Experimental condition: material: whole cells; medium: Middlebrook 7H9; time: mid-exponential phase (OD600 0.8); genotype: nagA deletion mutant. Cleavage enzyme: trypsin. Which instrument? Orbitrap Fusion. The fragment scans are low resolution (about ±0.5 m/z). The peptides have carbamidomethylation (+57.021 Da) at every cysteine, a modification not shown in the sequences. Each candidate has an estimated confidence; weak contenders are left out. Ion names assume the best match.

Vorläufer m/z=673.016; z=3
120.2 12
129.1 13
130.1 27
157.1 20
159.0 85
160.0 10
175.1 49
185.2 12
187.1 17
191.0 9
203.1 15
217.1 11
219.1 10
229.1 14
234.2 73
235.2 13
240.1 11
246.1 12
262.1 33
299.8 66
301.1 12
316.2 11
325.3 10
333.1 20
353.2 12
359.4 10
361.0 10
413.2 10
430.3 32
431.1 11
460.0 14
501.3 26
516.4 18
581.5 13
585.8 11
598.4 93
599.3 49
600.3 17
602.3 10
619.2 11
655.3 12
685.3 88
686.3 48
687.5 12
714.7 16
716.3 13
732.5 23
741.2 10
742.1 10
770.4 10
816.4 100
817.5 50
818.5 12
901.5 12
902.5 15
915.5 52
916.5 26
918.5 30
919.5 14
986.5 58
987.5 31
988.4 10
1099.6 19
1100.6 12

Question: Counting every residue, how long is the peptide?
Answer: Its length is 20 residues.

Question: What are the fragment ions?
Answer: 175.1 y1+, 246.1 y2+, 359.4 y3+, 430.3 y4+, 501.3 y5+, 598.4 y6+, 299.8 y6++, 685.3 y7+, 816.4 y8+, 915.5 y9+, 986.5 y10+, 1099.6 y11+, 262.1 b2+, 333.1 b3+, 619.2 b7+, 732.5 b8+, 918.5 b9+, 516.4 b10++, 157.1 y1-H2O+, 229.1 y2-NH3+, 413.2 y4-NH3+, 234.2 a2+, 159.0 imm W, 431.1 y4+ isotope, 599.3 y6+ isotope, 686.3 y7+ isotope, 817.5 y8+ isotope, 916.5 y9+ isotope, 919.5 b9+ isotope, 987.5 y10+ isotope, 1100.6 y11+ isotope

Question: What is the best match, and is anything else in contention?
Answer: NFAGDGGLWLAVMSPAALAR (prob. 0.99)

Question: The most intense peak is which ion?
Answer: The m/z 816.4 peak is y8+, meaning the last 8 residues (MSPAALAR), charge 1+.

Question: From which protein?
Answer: Phosphoserine aminotransferase (serC, A0R429), residues 195 to 214.

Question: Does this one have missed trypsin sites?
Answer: No site was missed.